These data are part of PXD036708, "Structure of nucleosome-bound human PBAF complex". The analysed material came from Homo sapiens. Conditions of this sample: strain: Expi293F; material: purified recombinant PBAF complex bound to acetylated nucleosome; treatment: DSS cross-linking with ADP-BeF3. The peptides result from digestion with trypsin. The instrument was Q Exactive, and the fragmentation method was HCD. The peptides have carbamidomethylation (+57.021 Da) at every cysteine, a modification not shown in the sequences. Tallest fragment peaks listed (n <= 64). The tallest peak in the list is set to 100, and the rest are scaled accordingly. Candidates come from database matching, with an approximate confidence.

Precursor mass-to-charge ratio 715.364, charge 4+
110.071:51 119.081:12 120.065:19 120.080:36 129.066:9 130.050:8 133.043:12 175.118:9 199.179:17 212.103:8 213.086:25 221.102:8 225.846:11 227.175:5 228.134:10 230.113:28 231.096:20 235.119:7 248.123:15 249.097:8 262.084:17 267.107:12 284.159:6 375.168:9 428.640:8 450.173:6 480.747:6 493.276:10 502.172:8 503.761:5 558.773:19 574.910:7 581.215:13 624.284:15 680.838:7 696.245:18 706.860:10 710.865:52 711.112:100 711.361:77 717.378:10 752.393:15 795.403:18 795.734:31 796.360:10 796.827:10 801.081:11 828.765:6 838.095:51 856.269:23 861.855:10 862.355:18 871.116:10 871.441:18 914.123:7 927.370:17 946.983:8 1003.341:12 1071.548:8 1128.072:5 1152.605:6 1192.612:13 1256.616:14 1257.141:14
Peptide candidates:
#1 LIEHPSSSHQMLSEIRPQAIEQVQT (prob. 0.90)
Modified residues: none
Calculated mass: 2857.4392 Da
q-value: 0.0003
Protein's organism: Homo sapiens
Observed mass: 2857.427 Da
Specificity: one end was not made by the enzyme
Annotated peaks:
immonium H	110.071
y1	120.065
a2	199.179
b2	227.175
internal-QV	228.134
y2-H2O	230.113
y2-NH3	231.096
internal-HP	235.119
y2	248.123
internal-EH-H2O	249.097
internal-EH	267.107
b4	493.276
b10^2+	558.773
b11^2+	624.284
b12^2+	680.838
parent-H2O^4+	710.865
parent-NH3^4+	711.112
parent-NH3^4+ iso1	711.361
y6	717.378
b20^3+	752.393
b21^3+	795.403
b21^3+ iso1	795.734
b22^3+	838.095
b23^3+	871.116
b19^2+	1071.548
b20^2+	1128.072
y10-NH3	1152.605
b21^2+	1192.612
b22^2+	1256.616